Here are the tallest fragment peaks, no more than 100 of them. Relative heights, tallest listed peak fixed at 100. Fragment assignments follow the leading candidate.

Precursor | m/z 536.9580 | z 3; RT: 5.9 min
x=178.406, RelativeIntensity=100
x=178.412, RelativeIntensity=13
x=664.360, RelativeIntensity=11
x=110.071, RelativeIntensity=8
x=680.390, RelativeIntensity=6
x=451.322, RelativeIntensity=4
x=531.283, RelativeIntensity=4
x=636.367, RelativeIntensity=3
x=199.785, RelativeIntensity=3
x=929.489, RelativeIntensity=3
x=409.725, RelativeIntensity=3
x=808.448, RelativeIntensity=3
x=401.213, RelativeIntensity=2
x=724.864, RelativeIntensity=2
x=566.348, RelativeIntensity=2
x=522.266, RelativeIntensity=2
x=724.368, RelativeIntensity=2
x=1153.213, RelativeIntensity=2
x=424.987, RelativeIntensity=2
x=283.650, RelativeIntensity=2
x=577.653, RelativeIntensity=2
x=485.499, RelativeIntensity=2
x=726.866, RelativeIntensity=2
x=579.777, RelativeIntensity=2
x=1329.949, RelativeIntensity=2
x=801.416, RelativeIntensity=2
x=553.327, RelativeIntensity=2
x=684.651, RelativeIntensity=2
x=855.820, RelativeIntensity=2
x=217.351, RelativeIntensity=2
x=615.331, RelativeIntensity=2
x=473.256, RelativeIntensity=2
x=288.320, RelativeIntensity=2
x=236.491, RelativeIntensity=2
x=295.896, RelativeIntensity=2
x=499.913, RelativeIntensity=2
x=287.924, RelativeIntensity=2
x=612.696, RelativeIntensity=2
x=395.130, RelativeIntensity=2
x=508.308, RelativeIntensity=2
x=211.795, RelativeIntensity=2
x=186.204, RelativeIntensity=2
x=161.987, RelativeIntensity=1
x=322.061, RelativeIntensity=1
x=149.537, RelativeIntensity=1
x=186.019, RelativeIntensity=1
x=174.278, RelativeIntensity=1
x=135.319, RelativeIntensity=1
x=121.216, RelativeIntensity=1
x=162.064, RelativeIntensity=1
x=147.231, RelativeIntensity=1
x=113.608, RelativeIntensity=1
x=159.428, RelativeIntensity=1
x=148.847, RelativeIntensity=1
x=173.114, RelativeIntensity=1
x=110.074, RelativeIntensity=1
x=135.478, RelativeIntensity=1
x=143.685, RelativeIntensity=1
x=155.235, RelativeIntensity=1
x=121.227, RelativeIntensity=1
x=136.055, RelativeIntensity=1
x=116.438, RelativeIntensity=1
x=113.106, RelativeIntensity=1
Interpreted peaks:
m/z 451.32: y1 +K[+304.2071]
m/z 566.35: y2 +D
m/z 680.39: y3 +N
m/z 808.45: y4 +Q
m/z 473.26: y5(2+) +H
m/z 664.36: b4
m/z 801.42: b5 +H
m/z 401.21: b5(2+)
m/z 929.49: b6 +Q
m/z 522.27: b7(2+) +N
m/z 579.78: b8(2+) +D
m/z 508.31: a3
m/z 636.37: a4
m/z 531.28: parent-17(3+)
m/z 110.07: immonium H
Best match: [+304.2071]-SSGQHQNDK[+304.2071] [99%]
Precursor error: +0.6 ppm
From protein: Basigin (BSG, P35613)
Residues: 367-375
Residues the ladder does not order: S1-Q4

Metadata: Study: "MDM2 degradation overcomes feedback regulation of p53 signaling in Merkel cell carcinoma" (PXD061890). The sample derives from Homo sapiens. Proteolysis was carried out with trypsin. Instrument: Orbitrap Fusion Lumos; fragmentation: HCD.